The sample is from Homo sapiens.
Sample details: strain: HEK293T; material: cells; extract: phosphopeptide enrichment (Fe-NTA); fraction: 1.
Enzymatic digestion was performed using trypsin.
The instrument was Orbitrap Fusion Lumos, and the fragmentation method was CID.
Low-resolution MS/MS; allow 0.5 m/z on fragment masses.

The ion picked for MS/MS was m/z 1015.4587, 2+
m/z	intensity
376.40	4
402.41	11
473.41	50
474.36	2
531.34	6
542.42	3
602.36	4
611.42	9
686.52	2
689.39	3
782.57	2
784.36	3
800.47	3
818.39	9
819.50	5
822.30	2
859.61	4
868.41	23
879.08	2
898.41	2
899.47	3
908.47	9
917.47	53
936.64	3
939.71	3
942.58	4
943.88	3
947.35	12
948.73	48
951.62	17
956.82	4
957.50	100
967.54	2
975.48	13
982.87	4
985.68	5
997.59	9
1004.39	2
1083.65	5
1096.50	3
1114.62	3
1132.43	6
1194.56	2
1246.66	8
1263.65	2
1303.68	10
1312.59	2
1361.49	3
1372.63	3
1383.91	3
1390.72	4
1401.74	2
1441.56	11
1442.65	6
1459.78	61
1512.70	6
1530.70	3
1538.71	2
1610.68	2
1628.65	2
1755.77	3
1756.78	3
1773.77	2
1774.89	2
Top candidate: [+229.1629]-GDEASEEGQNGSS[+79.9663]PK[+229.1629], 95%
Calculated monoisotopic mass: 2028.9043 Da
Precursor error: -0.7 ppm
Backbone bonds with an ion: 13 of 14
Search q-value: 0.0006
Order taken from the database: G1-D2
Labelled peaks: {"376.40": "y1", "402.41": "b2", "473.41": "y2", "474.36": "y2 isotope", "531.34": "b3", "542.42": "y3-H3PO4", "602.36": "b4", "686.52": "y5-H3PO4", "689.39": "b5", "784.36": "y5", "818.39": "b6", "819.50": "b6 isotope", "898.41": "y6", "947.35": "b7", "985.68": "y8-H3PO4", "1004.39": "b8", "1083.65": "y8", "1132.43": "b9", "1194.56": "y9-H2O", "1246.66": "b10", "1303.68": "b11", "1372.63": "b12-H2O", "1390.72": "b12", "1401.74": "y12-H3PO4", "1459.78": "b13-H3PO4", "1530.70": "y13-H3PO4", "1610.68": "y13-H2O", "1628.65": "y13"}